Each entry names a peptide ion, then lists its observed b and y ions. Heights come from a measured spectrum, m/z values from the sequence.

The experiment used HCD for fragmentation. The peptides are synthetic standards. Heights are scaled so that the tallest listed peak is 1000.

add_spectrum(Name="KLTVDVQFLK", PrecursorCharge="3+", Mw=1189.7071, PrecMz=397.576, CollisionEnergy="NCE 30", peakList=[(147.113, 590, "y1"), (242.186, 274, "b2"), (260.197, 320, "y2"), (268.166, 28, "y4^2+"), (317.700, 19, "y5^2+"), (343.234, 248, "b3"), (407.265, 580, "y3"), (442.302, 281, "b4"), (535.324, 375, "y4"), (557.329, 1000, "b5"), (634.392, 150, "y5"), (656.398, 162, "b6"), (749.419, 146, "y6"), (784.456, 25, "b7")])

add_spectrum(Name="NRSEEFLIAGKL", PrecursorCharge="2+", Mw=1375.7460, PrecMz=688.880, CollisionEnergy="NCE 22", peakList=[(132.102, 38, "y1"), (260.197, 180, "y2"), (271.151, 41, "b2"), (317.218, 408, "y3"), (388.255, 480, "y4"), (438.714, 84, "b7^2+"), (487.226, 70, "b4"), (495.256, 202, "b8^2+"), (501.340, 144, "y5"), (530.775, 109, "b9^2+"), (559.285, 42, "b10^2+"), (614.424, 35, "y6"), (616.269, 122, "b5"), (623.333, 490, "b11^2+"), (761.492, 74, "y7"), (763.337, 138, "b6"), (876.421, 407, "b7"), (890.535, 46, "y8"), (989.505, 1000, "b8"), (1060.542, 989, "b9"), (1106.609, 36, "y10"), (1117.564, 686, "b10")])

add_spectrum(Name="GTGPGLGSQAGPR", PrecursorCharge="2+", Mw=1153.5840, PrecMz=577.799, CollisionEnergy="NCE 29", peakList=[(159.076, 59, "b2"), (175.119, 32, "y1"), (272.172, 25, "y2"), (313.151, 23, "b4"), (329.193, 93, "y3"), (370.172, 16, "b5"), (400.230, 70, "y4"), (421.728, 77, "y9^2+"), (470.254, 769, "y10^2+"), (483.256, 78, "b6"), (498.765, 837, "y11^2+"), (528.289, 51, "y5"), (540.278, 34, "b7"), (549.289, 44, "y12^2+"), (615.321, 136, "y6"), (627.310, 19, "b8"), (672.342, 1000, "y7"), (785.426, 147, "y8"), (826.405, 26, "b10"), (842.448, 387, "y9"), (939.501, 62, "y10"), (996.522, 44, "y11")])

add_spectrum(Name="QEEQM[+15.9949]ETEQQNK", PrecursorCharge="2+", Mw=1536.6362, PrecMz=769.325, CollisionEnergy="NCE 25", peakList=[(147.113, 242, "y1"), (258.108, 584, "b2"), (261.156, 756, "y2"), (387.151, 387, "b3"), (389.214, 510, "y3"), (512.224, 56, "y8^2+"), (515.210, 110, "b4"), (517.273, 707, "y4"), (576.253, 415, "y9^2+"), (640.775, 236, "y10^2+"), (646.315, 534, "y5"), (662.245, 104, "b5"), (705.296, 100, "y11^2+"), (747.363, 1000, "y6"), (791.288, 143, "b6"), (876.406, 906, "y7"), (892.335, 45, "b7"), (1021.378, 140, "b8"), (1023.441, 806, "y8"), (1149.436, 121, "b9"), (1151.500, 296, "y9"), (1280.542, 538, "y10")])

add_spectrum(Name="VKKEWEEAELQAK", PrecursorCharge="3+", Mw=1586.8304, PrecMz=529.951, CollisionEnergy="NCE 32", peakList=[(147.113, 242, "y1"), (218.150, 438, "y2"), (228.171, 102, "b2"), (230.150, 17, "y4^2+"), (330.190, 62, "y6^2+"), (336.197, 72, "b5^2+"), (346.208, 256, "y3"), (356.266, 31, "b3"), (400.719, 178, "b6^2+"), (459.293, 620, "y4"), (465.240, 179, "b7^2+"), (485.308, 81, "b4"), (500.759, 135, "b8^2+"), (552.272, 20, "y9^2+"), (565.280, 132, "b9^2+"), (588.335, 658, "y5"), (621.822, 71, "b10^2+"), (659.372, 977, "y6"), (671.388, 100, "b5"), (680.841, 829, "y11^2+"), (685.851, 52, "b11^2+"), (721.370, 17, "b12^2+"), (744.888, 1000, "y12^2+"), (788.415, 719, "y7"), (800.430, 121, "b6"), (917.457, 182, "y8"), (929.473, 70, "b7"), (1000.510, 48, "b8"), (1103.537, 156, "y9"), (1129.552, 66, "b9"), (1232.579, 132, "y10"), (1242.636, 37, "b10"), (1360.674, 19, "y11")])

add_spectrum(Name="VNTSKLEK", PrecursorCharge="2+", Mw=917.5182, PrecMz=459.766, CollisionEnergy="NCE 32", peakList=[(147.113, 1000, "y1"), (214.119, 415, "b2"), (276.155, 110, "y2"), (353.211, 132, "y6^2+"), (389.239, 173, "y3"), (410.232, 351, "y7^2+"), (604.366, 357, "y5"), (705.414, 928, "y6"), (819.457, 850, "y7")])

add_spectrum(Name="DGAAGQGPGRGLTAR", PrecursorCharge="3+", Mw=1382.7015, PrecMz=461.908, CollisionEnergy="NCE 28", peakList=[(173.056, 214, "b2"), (175.119, 13, "y1"), (244.093, 220, "b3"), (246.156, 2, "y2"), (315.130, 35, "b4"), (337.209, 3, "y6^2+"), (347.204, 7, "y3"), (365.720, 4, "y7^2+"), (372.151, 8, "b5"), (414.246, 42, "y8^2+"), (442.757, 216, "y9^2+"), (460.288, 2, "y4"), (500.210, 3, "b6"), (506.786, 102, "y10^2+"), (517.309, 11, "y5"), (535.297, 868, "y11^2+"), (570.815, 1000, "y12^2+"), (606.334, 167, "y13^2+"), (634.845, 24, "y14^2+")])

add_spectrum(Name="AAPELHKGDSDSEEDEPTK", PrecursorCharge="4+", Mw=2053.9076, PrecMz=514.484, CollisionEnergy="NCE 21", peakList=[(147.113, 60, "y1"), (248.160, 56, "y2"), (295.145, 57, "y5^2+"), (345.213, 469, "y3"), (359.666, 134, "y6^2+"), (374.512, 164, "b11^3+"), (403.523, 211, "b12^3+"), (424.188, 103, "y7^2+"), (446.537, 869, "b13^3+"), (467.704, 105, "y8^2+"), (474.256, 203, "y4"), (489.551, 465, "b14^3+"), (503.751, 50, "b10^2+"), (527.894, 121, "b15^3+"), (561.265, 369, "b11^2+"), (570.908, 100, "b16^3+"), (589.283, 865, "y5"), (604.781, 314, "b12^2+"), (669.302, 637, "b13^2+"), (718.325, 1000, "y6"), (733.823, 58, "b14^2+"), (791.337, 130, "b15^2+"), (847.368, 174, "y7")])

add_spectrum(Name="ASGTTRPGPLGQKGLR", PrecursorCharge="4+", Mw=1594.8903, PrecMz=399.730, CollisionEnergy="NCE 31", peakList=[(159.076, 454, "b2"), (175.119, 646, "y1"), (237.163, 122, "y4^2+"), (288.203, 97, "y2"), (301.193, 73, "y5^2+"), (329.703, 223, "y6^2+"), (345.224, 1000, "y3"), (427.258, 133, "y12^3+"), (434.772, 123, "y8^2+"), (460.941, 258, "y13^3+"), (463.283, 80, "y9^2+"), (473.319, 866, "y4"), (474.600, 140, "b15^3+"), (479.948, 664, "y14^3+"), (508.958, 584, "y15^3+"), (511.809, 274, "y10^2+"), (589.859, 113, "y11^2+"), (601.378, 210, "y5"), (640.383, 480, "y12^2+"), (658.399, 966, "y6"), (690.907, 434, "y13^2+"), (711.397, 85, "b15^2+"), (719.418, 406, "y14^2+"), (771.484, 266, "y7"), (1022.611, 100, "y10")])

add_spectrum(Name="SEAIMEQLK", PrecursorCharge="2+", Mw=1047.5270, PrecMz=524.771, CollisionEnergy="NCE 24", peakList=[(147.113, 44, "y1"), (217.082, 701, "b2"), (260.197, 28, "y2"), (288.119, 517, "b3"), (324.673, 6, "y5^2+"), (381.215, 22, "y6^2+"), (388.255, 35, "y3"), (401.203, 121, "b4"), (416.733, 47, "y7^2+"), (481.255, 7, "y8^2+"), (517.298, 152, "y4"), (532.244, 16, "b5"), (648.339, 736, "y5"), (761.423, 402, "y6"), (832.460, 1000, "y7"), (902.429, 14, "b8"), (961.502, 7, "y8")])